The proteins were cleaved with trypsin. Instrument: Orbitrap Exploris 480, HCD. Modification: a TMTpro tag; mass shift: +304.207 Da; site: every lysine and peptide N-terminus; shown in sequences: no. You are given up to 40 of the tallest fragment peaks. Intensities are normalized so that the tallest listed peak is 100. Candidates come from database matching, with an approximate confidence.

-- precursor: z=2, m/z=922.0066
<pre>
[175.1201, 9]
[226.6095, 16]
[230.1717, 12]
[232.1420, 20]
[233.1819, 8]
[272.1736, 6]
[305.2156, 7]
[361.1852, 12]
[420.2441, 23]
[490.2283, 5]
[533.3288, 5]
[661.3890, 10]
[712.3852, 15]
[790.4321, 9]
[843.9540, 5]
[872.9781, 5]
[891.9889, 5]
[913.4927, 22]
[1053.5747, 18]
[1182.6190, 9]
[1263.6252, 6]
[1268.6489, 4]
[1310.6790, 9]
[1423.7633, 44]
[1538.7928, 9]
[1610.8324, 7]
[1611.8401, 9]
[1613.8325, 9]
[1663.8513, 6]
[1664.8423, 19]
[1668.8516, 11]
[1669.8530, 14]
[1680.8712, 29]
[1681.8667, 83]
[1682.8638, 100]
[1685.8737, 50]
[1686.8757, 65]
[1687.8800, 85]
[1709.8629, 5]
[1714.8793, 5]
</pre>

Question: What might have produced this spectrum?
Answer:
1) DLQEMKEEGR (0.99)

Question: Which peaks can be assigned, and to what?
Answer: 175.1201 = y(1) | 232.1420 = y(2) | 305.2156 = intact tag | 361.1852 = y(3) | 420.2441 = b(1) | 490.2283 = y(4) | 533.3288 = b(2) | 661.3890 = b(3) | 712.3852 = y(9) 2+ | 790.4321 = b(4) | 913.4927 = parent-NH3 2+ | 1053.5747 = y(6) | 1182.6190 = y(7) | 1310.6790 = y(8) | 1423.7633 = y(9)

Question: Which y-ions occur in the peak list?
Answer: y1, y2, y3, y4, y6, y7, y8 and y9.

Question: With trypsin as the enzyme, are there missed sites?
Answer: No cut occurred after K6, so the count is 1.